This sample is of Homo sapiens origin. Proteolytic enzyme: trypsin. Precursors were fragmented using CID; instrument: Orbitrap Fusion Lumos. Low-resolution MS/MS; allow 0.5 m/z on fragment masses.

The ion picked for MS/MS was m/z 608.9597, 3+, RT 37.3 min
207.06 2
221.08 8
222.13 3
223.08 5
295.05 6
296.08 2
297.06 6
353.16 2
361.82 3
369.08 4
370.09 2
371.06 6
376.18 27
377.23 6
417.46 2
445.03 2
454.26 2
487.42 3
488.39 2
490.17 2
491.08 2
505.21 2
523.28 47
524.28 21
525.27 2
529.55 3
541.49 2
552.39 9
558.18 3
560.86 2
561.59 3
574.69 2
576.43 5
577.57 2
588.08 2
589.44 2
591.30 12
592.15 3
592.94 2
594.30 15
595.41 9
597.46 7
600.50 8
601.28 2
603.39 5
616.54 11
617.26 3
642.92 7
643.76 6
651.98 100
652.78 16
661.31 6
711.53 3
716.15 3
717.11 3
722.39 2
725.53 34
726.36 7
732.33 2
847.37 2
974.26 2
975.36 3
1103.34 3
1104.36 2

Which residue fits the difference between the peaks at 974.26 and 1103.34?
Measured gap 129.08 versus residue mass 129.04: a match to glutamate (E).

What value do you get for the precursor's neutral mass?
M = (m/z − 1.00728) × 3 = 1823.857 Da.

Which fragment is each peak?
a3 297.06
y1 376.18
y1 iso1 377.23
b4 454.26
y2 523.28
y2 iso1 524.28
b9(2+) 552.39
y3 594.30
b10(2+) 616.54
b11(2+) 651.98
b6 716.15
y4 722.39
b12(2+) 725.53
b8 974.26
b9 1103.34
b9 iso1 1104.36

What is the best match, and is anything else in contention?
RPAEDM(+15.99)EEEQAFK(+229.16), 99%

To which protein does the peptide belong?
Heterogeneous nuclear ribonucleoprotein K (HNRNPK, P61978), residues 22 to 34.

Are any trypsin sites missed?
Zero.